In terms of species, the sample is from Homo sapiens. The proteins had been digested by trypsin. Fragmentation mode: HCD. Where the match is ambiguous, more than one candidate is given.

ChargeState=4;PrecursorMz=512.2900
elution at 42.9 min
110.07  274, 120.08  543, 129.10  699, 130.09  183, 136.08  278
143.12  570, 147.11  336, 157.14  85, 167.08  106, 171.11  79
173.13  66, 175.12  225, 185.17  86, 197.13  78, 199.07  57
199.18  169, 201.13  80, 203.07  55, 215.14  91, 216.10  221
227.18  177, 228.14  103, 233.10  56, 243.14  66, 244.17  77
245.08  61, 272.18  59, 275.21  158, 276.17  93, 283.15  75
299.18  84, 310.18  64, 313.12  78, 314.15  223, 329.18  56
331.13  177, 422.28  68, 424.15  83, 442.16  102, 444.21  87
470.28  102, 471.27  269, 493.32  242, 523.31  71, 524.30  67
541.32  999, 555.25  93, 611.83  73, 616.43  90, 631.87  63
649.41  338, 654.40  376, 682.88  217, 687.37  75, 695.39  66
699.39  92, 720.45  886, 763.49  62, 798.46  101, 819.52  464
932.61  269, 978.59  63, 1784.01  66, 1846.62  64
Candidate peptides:
- KVQGGALEDSQ(+0.98)LVAGVAFKK (0.75)
- KVQGGALEDSQLVAGVAFKK with an M+1 precursor (0.25)
The 1 Da shift has two readings: isotope or deamidation.
Protein: T-complex protein 1 subunit eta (CCT7, Q99832); Location: 199-218; Precursor neutral mass: 2045.131 Da
Peaks accounted for (best match): 120.08 imm F, 129.10 y1-H2O, 130.09 y1-NH3, 143.12 int(VA-CO), 147.11 y1, 171.11 int(VA), 203.07 int(DS), 215.14 int(LE-CO), 228.14 int(VQ), 243.14 int(LE), 245.08 int(ED), 275.21 y2, 276.17 int(FK), 299.18 int(GGAL), 314.15 int(QGGA), 422.28 y3, 470.28 b5, 493.32 y4, 523.31 b6-H2O, 524.30 b6-NH3, 541.32 b6, 649.41 y6, 654.40 b7, 720.45 y7, 819.52 y8, 932.61 y9